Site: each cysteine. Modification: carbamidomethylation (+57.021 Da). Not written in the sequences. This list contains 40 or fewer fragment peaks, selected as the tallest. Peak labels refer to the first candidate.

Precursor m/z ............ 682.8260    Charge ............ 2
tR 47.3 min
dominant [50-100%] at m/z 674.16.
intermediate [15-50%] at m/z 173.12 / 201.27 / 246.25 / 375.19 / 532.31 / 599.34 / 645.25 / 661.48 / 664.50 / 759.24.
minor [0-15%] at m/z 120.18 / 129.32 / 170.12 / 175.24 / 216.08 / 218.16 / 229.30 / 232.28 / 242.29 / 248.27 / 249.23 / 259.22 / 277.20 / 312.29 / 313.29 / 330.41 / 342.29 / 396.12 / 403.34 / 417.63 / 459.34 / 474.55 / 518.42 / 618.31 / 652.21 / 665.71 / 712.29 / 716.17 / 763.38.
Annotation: y1 +R = 175.24, y2 +G = 232.28, y3 +K(carb) = 403.34, y4 +E = 532.31, y8^2 = 518.42, b2 +AE = 201.27, b3 +E = 330.41, b4 +E = 459.34, b3-18 = 312.29, a2 = 173.12, p-18^2 = 674.16, immonium F = 120.18
Peptide matches:
1) AEEEFNIEK(carb)GR | 0.90
Formula: C57H89N17O22; Monoisotopic mass: 1363.6368 Da; Share of listed intensity explained: 42%; Bond coverage: 7 of 10; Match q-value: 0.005; Measured neutral mass: 1363.637 Da; Stretches of unproven order: A1-E2, F5-I7

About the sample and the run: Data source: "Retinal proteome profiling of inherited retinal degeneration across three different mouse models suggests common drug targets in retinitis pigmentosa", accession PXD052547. Source organism: Mus musculus. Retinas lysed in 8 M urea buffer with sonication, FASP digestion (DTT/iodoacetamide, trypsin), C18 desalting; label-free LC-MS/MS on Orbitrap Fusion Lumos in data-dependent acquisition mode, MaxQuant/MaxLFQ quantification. Enzymatic digestion was performed using trypsin. Acquisition: HCD on Orbitrap Fusion Lumos. Expect fragment mass errors of up to 0.5 m/z.